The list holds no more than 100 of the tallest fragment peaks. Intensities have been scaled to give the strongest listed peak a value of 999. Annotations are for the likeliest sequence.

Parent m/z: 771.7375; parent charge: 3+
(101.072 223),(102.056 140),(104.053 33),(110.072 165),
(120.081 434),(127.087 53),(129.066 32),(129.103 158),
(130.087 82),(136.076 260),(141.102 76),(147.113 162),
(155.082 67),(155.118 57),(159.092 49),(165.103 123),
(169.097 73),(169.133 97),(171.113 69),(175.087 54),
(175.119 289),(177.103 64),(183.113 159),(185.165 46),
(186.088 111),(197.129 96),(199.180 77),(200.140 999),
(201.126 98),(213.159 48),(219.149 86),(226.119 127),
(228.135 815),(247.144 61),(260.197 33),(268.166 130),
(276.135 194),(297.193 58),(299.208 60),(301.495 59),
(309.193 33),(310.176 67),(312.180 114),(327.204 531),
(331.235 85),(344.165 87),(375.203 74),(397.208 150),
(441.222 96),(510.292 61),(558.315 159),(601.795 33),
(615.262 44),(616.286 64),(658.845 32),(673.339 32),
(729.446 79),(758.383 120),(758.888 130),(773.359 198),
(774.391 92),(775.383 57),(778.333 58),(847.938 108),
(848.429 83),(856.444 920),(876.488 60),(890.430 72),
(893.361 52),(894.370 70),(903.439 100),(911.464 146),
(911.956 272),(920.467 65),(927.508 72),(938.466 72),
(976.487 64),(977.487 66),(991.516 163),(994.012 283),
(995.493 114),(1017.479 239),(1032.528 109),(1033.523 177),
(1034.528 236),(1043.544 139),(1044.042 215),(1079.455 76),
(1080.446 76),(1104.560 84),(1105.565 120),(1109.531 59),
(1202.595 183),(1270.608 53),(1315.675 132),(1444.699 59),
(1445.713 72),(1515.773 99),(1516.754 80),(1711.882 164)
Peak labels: 175.119 = y1, 312.180 = y2, 558.315 = y4, 673.339 = y5, 774.391 = y6, 903.439 = y7, 1017.479 = y8, 1202.595 = y9, 601.795 = y9²⁺, 1315.675 = y10, 1515.773 = y12, 758.383 = y12²⁺, 1711.882 = y14, 856.444 = y14²⁺, 920.467 = y15²⁺, 994.012 = y16²⁺, 1043.544 = y17²⁺, 228.135 = b2, 327.204 = b3, 847.938 = y14-NH3²⁺, 911.464 = y15-H2O²⁺, 911.956 = y15-NH3²⁺, 1034.528 = y17-H2O²⁺, 309.193 = b3-H2O, 310.176 = b3-NH3, 200.140 = a2, 299.208 = a3, 169.133 = internal-PV-CO, 171.113 = internal-VA, 185.165 = internal-LV-CO, 197.129 = internal-PV, 213.159 = internal-LV, 219.149 = internal-VF-CO, 226.119 = internal-QP, 247.144 = internal-VF, 268.166 = internal-PVA, 276.135 = internal-FQ, 375.203 = internal-VFQ, 397.208 = internal-PVAE, 510.292 = internal-PVAEL, 101.072 = imm. Q, 102.056 = imm. E, 110.072 = imm. H, 120.081 = imm. F, 758.888 = y12²⁺ M+1, 1044.042 = y17²⁺ M+1
Potential peptides:
* NLVFQPVAELK[Carbamidomethyl]NETDFVHR	0.90
PTMs: carbamidomethylation on K11 | Calculated mass: 2312.1913 Da | Matched intensity: 66% | Cleavages seen: 14 of 18 | Taxon: Gallus gallus | Neutral mass: 2312.191 Da | Stretches of unproven order: N1-L2, P6-V7, A8-E9, F16-V17

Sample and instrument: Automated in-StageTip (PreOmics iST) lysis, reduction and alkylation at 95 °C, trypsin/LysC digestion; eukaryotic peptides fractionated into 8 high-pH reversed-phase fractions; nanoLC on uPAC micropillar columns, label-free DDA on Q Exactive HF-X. Sample details: organism: Gallus gallus; fraction: high-pH fraction 7. Enzyme: trypsin. Dissociation method: HCD.